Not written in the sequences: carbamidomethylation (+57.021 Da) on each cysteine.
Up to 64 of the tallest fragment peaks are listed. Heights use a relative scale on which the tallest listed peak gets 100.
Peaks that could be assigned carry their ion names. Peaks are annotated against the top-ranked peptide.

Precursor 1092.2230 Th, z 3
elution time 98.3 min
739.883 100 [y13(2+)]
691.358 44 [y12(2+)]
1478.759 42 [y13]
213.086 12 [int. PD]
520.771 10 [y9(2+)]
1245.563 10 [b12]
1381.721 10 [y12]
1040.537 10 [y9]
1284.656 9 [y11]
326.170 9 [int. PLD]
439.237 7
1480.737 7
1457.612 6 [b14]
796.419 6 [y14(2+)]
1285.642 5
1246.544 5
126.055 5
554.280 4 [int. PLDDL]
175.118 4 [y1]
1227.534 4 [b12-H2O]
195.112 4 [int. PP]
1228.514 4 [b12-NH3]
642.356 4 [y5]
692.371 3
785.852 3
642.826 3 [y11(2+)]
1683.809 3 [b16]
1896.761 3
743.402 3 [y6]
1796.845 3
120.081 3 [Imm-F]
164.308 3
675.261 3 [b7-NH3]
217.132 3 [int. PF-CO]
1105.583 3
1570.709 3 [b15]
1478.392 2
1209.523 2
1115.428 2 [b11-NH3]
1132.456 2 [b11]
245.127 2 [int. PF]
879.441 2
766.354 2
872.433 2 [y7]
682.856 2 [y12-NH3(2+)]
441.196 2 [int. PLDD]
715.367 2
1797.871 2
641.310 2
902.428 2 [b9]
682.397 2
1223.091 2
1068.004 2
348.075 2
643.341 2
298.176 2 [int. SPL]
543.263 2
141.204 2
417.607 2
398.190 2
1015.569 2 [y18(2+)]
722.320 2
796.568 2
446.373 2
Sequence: SSTSQNSPLDDLPDLILPPPFPAETPEQIR
How sure: very likely
Monoisotopic mass: 3273.6405 Da
Share of listed intensity explained: 80%
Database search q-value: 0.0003
Neutral mass: 3273.647 Da

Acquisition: Derived from Marchantia polymorpha. Recorded for this sample: run type: fraction series; material: thallus with rhizoids; pooled conditions: Tak-1, Tak-2, Mpfer-1, Mpmri-1; extract: strong cation exchange fractionation; fraction: SCX fraction 5. Digestion protease: trypsin. Which instrument and fragmentation? Q Exactive Plus and HCD.